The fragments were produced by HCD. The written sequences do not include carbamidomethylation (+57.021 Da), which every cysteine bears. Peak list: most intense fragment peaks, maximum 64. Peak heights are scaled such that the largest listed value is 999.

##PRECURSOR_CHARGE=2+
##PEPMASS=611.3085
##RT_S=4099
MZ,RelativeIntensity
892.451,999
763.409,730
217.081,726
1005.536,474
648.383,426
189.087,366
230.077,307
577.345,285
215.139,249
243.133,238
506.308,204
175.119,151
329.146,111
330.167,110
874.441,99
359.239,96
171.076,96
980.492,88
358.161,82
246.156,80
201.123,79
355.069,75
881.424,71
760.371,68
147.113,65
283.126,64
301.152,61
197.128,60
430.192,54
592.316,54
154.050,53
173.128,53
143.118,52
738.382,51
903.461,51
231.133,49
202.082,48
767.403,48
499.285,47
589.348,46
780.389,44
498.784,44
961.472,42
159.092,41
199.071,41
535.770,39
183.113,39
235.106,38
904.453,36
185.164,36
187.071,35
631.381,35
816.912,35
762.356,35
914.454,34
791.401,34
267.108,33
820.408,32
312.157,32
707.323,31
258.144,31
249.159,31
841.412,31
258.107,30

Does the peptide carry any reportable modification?
No modifications to list.

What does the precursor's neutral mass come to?
Subtract 1.00728 from the m/z and multiply the result by 2: 1220.602 Da.

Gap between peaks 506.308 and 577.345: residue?
With a residue mass of 71.037, alanine (A) matches the gap of 71.037.

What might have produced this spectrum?
SEIEDAAFLAR, high

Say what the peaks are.
175.119 is y(1); 187.071 is int. DA; 189.087 is a(2); 199.071 is b(2)-H2O; 215.139 is int. EI-CO; 217.081 is b(2); 243.133 is int. EI; 246.156 is y(2); 258.107 is int. DAA; 312.157 is b(3)-H2O; 330.167 is b(3); 358.161 is int. IED; 359.239 is y(3); 506.308 is y(4); 577.345 is y(5); 648.383 is y(6); 763.409 is y(7); 874.441 is y(8)-H2O; 892.451 is y(8); 1005.536 is y(9)

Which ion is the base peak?
m/z 892.451 is due to y(8), that is, the last 8 residues (EDAAFLAR), charge 1+.